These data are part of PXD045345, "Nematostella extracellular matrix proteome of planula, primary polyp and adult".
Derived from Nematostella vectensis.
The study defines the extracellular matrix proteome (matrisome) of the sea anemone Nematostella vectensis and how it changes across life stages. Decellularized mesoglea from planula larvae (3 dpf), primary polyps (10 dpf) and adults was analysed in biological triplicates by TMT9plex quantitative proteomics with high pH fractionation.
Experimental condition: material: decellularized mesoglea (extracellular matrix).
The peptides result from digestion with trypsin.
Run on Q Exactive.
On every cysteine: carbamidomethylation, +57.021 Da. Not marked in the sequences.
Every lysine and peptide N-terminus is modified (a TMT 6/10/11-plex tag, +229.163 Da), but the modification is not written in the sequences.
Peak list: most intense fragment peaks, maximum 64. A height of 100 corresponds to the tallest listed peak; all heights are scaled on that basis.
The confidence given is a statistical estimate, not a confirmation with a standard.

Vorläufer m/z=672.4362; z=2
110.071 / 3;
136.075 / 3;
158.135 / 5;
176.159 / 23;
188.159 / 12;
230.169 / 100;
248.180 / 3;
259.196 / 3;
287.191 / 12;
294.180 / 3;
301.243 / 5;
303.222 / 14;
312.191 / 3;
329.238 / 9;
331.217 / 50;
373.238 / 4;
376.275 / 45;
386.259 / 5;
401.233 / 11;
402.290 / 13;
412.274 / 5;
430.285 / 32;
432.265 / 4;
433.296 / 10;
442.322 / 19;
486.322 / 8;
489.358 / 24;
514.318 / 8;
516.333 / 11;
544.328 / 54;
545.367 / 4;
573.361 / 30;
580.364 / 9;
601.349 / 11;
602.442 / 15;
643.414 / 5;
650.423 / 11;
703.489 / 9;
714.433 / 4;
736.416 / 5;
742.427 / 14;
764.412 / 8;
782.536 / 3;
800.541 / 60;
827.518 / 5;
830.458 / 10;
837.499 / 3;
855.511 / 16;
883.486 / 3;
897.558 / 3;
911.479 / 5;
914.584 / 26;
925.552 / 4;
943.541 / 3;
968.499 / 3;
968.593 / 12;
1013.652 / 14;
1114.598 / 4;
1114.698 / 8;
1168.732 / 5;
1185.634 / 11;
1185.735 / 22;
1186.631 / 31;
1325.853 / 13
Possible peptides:
* TVNPTLLK [firm, 99%]
Modified residues: only the fixed ones
Monoisotopic mass: 1342.8590 Da
Precursor mass error: -0.8 ppm
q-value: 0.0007
Protein match: Nucleoside diphosphate kinase homolog 5 (NEMVEDRAFT_v1g244029, A7SAT1)
Residues: 169-176
Protein's organism: Nematostella vectensis
Stretches of unproven order: none
Peak annotations:
110.071 / 3 [unknown];
136.075 / 3 [unknown];
158.135 / 5 [unknown];
176.159 / 23 [unknown];
188.159 / 12 [unknown];
230.169 / 100 [cleaved tag];
248.180 / 3 [unknown];
259.196 / 3 [unknown];
287.191 / 12 [unknown];
294.180 / 3 [internal-PTL-H2O];
301.243 / 5 [unknown];
303.222 / 14 [a1];
312.191 / 3 [internal-PTL];
329.238 / 9 [unknown];
331.217 / 50 [b1];
373.238 / 4 [unknown];
376.275 / 45 [y1];
386.259 / 5 [unknown];
401.233 / 11 [unknown];
402.290 / 13 [a2];
412.274 / 5 [b2-H2O];
430.285 / 32 [b2];
432.265 / 4 [unknown];
433.296 / 10 [unknown];
442.322 / 19 [unknown];
486.322 / 8 [unknown];
489.358 / 24 [y2];
514.318 / 8 [unknown];
516.333 / 11 [a3];
544.328 / 54 [b3];
545.367 / 4 [unknown];
573.361 / 30 [unknown];
580.364 / 9 [unknown];
601.349 / 11 [unknown];
602.442 / 15 [y3];
643.414 / 5 [unknown];
650.423 / 11 [unknown];
703.489 / 9 [y4];
714.433 / 4 [a5];
736.416 / 5 [unknown];
742.427 / 14 [b5];
764.412 / 8 [unknown];
782.536 / 3 [y5-H2O];
800.541 / 60 [y5];
827.518 / 5 [a6];
830.458 / 10 [unknown];
837.499 / 3 [b6-H2O];
855.511 / 16 [b6];
883.486 / 3 [unknown];
897.558 / 3 [y6-NH3];
911.479 / 5 [unknown];
914.584 / 26 [y6];
925.552 / 4 [unknown];
943.541 / 3 [unknown];
968.499 / 3 [unknown];
968.593 / 12 [b7];
1013.652 / 14 [y7];
1114.598 / 4 [unknown];
1114.698 / 8 [unknown];
1168.732 / 5 [unknown];
1185.634 / 11 [unknown];
1185.735 / 22 [unknown];
1186.631 / 31 [unknown];
1325.853 / 13 [unknown]